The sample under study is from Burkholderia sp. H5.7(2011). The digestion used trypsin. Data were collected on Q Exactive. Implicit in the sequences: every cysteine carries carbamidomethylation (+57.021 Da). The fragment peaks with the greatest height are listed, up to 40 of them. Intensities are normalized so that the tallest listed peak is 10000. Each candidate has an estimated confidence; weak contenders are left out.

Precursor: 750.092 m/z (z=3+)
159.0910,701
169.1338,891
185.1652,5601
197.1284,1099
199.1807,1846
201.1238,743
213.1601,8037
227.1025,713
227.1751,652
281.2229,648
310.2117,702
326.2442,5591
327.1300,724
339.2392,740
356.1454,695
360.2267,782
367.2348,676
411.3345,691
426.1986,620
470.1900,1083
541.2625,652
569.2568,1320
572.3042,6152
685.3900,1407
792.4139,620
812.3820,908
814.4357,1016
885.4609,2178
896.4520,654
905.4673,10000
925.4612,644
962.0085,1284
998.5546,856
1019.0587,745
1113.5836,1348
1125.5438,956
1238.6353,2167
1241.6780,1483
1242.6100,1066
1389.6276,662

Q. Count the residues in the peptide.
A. 20 amino acid residues.

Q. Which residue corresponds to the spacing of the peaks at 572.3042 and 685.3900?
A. The difference is 113.0858, which corresponds to leucine or isoleucine (L/I), residue mass 113.0841.

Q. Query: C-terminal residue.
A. Lysine (K).

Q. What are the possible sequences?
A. LVLIPEENVKDLAEIPDNVK
Assignment confidence: confident, 99%

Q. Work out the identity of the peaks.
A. 360.2267 y3; 572.3042 y5; 685.3900 y6; 814.4357 y7; 998.5546 y9; 1113.5836 y10; 1241.6780 y11; 792.4139 y14++; 905.4673 y16++; 962.0085 y17++; 213.1601 b2; 326.2442 b3; 185.1652 a2; 199.1807 LI-CO internal; 227.1025 PE internal; 227.1751 LI internal; 327.1300 PDN internal; 356.1454 PEE internal; 426.1986 PDNV internal; 470.1900 PEEN internal; 569.2568 PEENV internal

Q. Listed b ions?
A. b2 and b3.